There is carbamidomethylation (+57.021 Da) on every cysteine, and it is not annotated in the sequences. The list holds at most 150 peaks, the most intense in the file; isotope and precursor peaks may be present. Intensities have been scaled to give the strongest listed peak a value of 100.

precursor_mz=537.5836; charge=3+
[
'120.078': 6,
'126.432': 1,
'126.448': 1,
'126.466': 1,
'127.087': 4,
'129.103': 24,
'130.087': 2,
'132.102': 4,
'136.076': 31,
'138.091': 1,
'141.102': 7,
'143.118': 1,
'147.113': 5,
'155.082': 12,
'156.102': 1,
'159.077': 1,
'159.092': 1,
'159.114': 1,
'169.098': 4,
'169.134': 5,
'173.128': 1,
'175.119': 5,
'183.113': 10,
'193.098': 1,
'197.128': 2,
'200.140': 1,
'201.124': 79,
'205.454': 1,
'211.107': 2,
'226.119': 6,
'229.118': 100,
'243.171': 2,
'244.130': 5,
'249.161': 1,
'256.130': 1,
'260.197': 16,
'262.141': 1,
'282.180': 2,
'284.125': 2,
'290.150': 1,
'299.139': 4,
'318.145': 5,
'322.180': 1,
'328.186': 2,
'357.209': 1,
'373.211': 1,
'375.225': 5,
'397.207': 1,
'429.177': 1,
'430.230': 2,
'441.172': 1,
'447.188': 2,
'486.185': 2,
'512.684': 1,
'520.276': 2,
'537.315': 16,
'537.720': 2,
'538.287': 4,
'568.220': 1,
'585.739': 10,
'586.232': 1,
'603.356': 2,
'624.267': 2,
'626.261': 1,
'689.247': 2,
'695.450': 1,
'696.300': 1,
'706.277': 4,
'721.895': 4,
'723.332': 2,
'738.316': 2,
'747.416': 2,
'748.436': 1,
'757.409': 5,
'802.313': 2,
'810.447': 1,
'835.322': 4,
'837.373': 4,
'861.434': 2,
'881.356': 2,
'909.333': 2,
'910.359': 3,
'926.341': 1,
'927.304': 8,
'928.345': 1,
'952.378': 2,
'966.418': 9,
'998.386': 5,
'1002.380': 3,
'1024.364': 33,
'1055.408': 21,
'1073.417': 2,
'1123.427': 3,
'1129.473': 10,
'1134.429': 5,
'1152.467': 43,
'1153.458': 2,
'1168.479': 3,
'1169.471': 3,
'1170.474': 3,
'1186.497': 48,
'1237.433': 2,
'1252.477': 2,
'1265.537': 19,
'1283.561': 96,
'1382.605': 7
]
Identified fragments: y1 132.102, y2 260.197, y3 397.207, y5 723.332, y6 837.373, y7 966.418, y8 1129.473, y9 1186.497, y10 1283.561, y11 1382.605, b2 229.118, b3 328.186, y2-NH3 243.171, y9-H2O 1168.479, y9-NH3 1169.471, y10-H2O 1265.537, b2-H2O 211.107, a2 201.124, internal PG-CO 127.087, internal PG 155.082, internal VP-CO 169.134, internal VP 197.128, internal PGY 318.145, internal YD[Cation:Na]K 429.177, internal PGYE 447.188, immonium Y 136.076, y9-NH3+i 1170.474
First choice: VEVPGYENYYDKL with a sodium ion in place of a proton (+21.982 Da); the site is not settled
Probability correct: 0.90
Protein: Elongation factor 2 (SMACR_00852, A0A8S9A7J5)
Residues: 832-844
Protein's organism: Sordaria macrospora
Neutral mass: 1609.729 Da

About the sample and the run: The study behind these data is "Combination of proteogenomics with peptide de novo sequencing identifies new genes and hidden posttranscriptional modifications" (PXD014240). Sample origin: Sordaria macrospora. Conditions of this sample: strain: R19027 (wild type); genotype: wild type; genome: PRJNA391581; material: mycelium; time: 7 days; medium: BMM liquid medium; method: trypsin digestion, pH 8. Digested with trypsin.